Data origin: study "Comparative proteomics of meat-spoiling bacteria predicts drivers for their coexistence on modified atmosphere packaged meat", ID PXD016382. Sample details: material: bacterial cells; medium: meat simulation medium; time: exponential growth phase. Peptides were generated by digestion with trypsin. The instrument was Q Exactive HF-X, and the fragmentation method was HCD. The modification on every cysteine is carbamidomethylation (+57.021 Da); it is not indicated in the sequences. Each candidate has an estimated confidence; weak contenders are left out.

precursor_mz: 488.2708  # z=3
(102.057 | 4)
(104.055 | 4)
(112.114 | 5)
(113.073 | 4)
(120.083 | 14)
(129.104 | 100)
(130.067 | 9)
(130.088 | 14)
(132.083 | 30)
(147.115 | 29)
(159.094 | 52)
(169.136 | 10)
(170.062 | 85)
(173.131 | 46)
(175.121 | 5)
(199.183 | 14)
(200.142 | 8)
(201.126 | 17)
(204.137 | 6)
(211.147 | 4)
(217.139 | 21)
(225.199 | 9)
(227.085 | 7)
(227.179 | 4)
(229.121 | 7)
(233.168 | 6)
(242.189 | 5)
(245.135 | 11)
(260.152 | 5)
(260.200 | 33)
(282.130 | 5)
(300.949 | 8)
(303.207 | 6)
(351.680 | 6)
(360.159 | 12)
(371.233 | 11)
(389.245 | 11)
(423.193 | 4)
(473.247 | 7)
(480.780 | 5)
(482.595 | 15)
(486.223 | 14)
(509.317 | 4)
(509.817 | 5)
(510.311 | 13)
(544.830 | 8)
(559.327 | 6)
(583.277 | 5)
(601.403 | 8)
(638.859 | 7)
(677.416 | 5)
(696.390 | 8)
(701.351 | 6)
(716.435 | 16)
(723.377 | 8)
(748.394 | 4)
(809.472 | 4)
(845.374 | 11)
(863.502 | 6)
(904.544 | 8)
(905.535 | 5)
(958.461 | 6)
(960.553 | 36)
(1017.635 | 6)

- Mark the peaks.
  y1 +K (147.12), y2 +L (260.20), y3 +E (389.25), y5 +LV (601.40), y6 +D (716.44), y7 +F (863.50), y8 +P (960.55), y8^2 (480.78), y9^2 +K (544.83), y11^2 +GM (638.86), y1-18 (129.10), y1-17 (130.09), y2-18 (242.19), y3-18 (371.23), b4-17 (486.22), b5-17 (583.28), b7-17 (845.37), b7-17^2 (423.19), b8-17 (958.46), p-17^3 (482.60), internal-PFD (360.16), internal-PFDL (473.25), E immonium (102.06), M immonium (104.06), F immonium (120.08), W immonium (159.09)

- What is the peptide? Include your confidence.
  WGMKPFDLVELK 99%

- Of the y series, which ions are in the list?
  y1, y2, y3, y5, y6, y7, y8, y9 and y11.

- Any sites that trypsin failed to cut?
  Zero.